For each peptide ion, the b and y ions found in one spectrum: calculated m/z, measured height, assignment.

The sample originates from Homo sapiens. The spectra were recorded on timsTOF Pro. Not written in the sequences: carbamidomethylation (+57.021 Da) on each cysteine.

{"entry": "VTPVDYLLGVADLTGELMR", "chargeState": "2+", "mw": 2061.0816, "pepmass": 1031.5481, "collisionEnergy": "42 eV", "mz": [298.176,397.245,419.243,512.271,548.286,605.308,675.335,706.355,788.419,819.439,901.503,934.466,958.524,1005.503,1057.593,1104.572,1128.630,1161.593,1243.657,1274.677,1665.852], "height": [72,53,55,38,62,100,35,25,42,28,63,48,38,44,59,16,34,43,77,16,30], "assignment": ["b3","b4","y3","b5","y4","y5","b6","y6","b7","y7","b8","y8","b9","y9","b10","y10","b11","y11","b12","y12","y15"]}

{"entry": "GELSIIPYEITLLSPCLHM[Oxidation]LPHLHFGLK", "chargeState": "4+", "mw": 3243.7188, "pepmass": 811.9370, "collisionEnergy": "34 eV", "mz": [300.155,387.187,464.287,500.271,613.356,809.921,858.447,873.472,901.963,1065.571,1316.693], "height": [41,35,71,47,17,100,60,50,69,15,53], "assignment": ["b3","b4","y4","b5","b6","y13^2","y14^2","b8","y15^2","y18^2","y22^2"]}

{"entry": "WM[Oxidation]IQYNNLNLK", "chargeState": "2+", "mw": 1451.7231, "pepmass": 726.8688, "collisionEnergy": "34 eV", "mz": [260.197,334.122,374.240,447.206,487.324,575.265,601.367,715.410,738.328,852.371,878.473,1006.532,1079.498,1119.616,1193.541,1266.651], "height": [36,44,51,72,51,37,64,45,54,32,47,100,11,39,17,21], "assignment": ["y2","b2","y3","b3","y4","b4","y5","y6","b5","b6","y7","y8","b8","y9","b9","y10"]}

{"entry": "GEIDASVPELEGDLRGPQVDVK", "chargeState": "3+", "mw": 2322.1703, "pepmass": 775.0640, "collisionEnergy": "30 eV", "mz": [415.182,460.277,486.219,506.301,573.251,656.846,672.320,713.388,742.409,826.436,875.970,919.486,955.005,1012.518,1039.505,1069.060], "height": [44,22,27,54,55,39,44,53,53,100,26,52,38,5,34,49], "assignment": ["b4","y4","b5","y9^2","b6","y12^2","b7","y13^2","y7","y15^2","y16^2","y17^2","y18^2","y19^2","b20^2","y20^2"]}